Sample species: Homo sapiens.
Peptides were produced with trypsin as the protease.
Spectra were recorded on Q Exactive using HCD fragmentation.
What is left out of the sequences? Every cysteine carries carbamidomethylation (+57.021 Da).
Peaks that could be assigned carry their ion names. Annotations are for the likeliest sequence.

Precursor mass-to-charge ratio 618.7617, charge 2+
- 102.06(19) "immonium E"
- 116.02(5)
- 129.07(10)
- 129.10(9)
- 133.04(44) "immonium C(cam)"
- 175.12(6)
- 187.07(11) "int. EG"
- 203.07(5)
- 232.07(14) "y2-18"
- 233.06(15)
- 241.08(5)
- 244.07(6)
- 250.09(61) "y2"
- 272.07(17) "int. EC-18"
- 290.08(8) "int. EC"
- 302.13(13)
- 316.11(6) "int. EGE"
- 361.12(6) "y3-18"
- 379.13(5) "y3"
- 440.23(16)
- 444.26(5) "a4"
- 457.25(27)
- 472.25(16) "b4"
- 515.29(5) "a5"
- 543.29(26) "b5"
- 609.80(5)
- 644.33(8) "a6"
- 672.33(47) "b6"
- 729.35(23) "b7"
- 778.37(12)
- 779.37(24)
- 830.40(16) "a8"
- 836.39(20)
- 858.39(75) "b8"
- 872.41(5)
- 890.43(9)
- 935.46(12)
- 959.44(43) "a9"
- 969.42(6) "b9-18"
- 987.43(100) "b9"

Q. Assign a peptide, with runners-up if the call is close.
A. DRTVAEGEECA - almost certain, 99%

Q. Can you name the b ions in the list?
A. b4, b5, b6, b7, b8 and b9.

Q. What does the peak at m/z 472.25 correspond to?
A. Assignment for m/z 472.25: b4, i.e. the first 4 residues (DRTV), charge 1+.

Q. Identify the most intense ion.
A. The ion b9 gives the peak at m/z 987.43; it corresponds to the first 9 residues (DRTVAEGEE), charge 1+.

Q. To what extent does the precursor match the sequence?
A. The m/z should be 618.7617 in theory, so the error is 0.0 ppm.